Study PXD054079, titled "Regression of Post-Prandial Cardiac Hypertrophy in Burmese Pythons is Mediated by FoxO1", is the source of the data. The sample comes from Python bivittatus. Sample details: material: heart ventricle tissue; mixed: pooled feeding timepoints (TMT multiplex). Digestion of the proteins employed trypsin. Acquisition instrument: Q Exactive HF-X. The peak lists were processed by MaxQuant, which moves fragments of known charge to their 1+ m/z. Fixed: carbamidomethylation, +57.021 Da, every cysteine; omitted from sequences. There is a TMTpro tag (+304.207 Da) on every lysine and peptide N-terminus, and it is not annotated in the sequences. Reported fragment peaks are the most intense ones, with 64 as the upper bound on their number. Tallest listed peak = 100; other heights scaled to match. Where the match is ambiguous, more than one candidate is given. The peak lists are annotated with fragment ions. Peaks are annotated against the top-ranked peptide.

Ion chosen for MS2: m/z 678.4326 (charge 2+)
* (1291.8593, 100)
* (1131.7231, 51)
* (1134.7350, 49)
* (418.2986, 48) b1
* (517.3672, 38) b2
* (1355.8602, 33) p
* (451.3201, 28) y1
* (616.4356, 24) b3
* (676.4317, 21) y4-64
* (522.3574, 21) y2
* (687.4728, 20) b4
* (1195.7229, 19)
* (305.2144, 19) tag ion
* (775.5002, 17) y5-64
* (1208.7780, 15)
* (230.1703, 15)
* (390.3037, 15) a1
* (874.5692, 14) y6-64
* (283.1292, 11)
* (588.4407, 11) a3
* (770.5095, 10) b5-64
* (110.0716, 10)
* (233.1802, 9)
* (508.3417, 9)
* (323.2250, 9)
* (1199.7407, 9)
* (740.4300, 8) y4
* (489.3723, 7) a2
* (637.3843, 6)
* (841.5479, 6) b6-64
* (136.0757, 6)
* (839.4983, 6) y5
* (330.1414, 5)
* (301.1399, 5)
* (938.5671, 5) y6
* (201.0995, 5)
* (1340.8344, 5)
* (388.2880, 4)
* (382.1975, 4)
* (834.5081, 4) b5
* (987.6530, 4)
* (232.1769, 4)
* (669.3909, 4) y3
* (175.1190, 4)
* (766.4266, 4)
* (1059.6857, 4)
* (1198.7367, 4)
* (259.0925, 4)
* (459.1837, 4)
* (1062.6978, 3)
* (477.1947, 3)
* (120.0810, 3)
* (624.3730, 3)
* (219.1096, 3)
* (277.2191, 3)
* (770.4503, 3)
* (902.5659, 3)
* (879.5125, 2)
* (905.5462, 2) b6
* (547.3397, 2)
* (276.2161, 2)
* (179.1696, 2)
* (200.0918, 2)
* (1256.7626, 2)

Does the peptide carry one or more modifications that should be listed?
Affirmative: oxidation on M5.

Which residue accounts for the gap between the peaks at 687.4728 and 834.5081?
The gap equals 147.0353 and corresponds to methionine (M) with oxidation, which has a residue mass of 147.0354.

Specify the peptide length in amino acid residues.
Residues: 7.

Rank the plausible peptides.
LVVAM[Oxidation]AK, almost certain, 99%

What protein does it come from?
Enoyl-CoA hydratase, mitochondrial (ECHS1, A0A9F2Q4D5), residues 208 to 214.

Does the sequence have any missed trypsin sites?
No.

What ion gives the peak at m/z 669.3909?
At m/z 669.3909: y3, corresponding to the last 3 residues (MAK), charge 1+.